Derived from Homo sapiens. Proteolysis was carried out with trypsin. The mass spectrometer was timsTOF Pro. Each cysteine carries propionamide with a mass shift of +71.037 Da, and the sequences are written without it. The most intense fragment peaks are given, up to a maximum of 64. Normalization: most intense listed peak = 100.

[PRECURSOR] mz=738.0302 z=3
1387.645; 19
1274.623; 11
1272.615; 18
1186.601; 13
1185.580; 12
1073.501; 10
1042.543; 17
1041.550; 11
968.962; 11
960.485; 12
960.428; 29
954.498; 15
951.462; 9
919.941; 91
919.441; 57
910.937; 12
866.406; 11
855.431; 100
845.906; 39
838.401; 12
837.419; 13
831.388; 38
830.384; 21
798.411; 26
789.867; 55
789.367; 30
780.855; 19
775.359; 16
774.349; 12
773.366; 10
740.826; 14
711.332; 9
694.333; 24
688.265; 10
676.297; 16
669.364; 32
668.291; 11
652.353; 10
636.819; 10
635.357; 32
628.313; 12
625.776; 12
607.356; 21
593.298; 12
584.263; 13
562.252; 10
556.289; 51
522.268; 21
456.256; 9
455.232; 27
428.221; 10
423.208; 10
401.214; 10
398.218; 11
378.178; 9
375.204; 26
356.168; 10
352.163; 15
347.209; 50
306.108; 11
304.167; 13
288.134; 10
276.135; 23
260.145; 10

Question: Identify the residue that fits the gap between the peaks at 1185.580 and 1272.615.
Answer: Here the gap is 87.035, a match for serine (S) with its residue mass of 87.032.

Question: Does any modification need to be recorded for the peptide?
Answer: Yes, the peptide carries oxidation to kynurenine on W7.

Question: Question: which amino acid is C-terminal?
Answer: It is lysine (K).

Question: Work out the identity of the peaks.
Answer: {"276.135": "b3", "304.167": "int. LW[Trp->Kynurenin]", "306.108": "int. W[Trp->Kynurenin]D", "347.209": "a4", "375.204": "b4", "398.218": "y3", "428.221": "y8(2+)", "455.232": "y4", "522.268": "b5", "556.289": "y5", "593.298": "y12(2+)", "635.357": "b6", "636.819": "y13(2+)", "652.353": "y6-17", "669.364": "y6", "694.333": "y14(2+)", "780.855": "y15-17(2+)", "789.367": "y15(2+)", "789.867": "y15(2+) iso1", "798.411": "y7", "837.419": "y8-18", "838.401": "y8-17", "845.906": "y16(2+)", "855.431": "y8", "910.937": "y17-17(2+)", "919.441": "y17(2+)", "919.941": "y17(2+) iso1", "954.498": "y9", "968.962": "y18(2+)", "1041.550": "y10", "1185.580": "y12", "1272.615": "y13", "1387.645": "y14"}

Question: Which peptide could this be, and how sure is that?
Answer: FGAVFLW[Trp->Kynurenin]DSGSSVGEITGHNK
Confidence in the match: very likely

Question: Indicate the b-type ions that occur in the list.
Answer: b3, b4, b5 and b6.

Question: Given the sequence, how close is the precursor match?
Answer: With a calculated m/z of 738.0272, the error comes to +4.1 ppm.

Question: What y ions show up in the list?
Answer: y3, y4, y5, y6, y7, y8, y9, y10, y12, y13, y14, y15, y16, y17 and y18.

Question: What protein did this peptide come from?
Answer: WD repeat-containing protein 1 (WDR1, O75083), residues 127 to 147.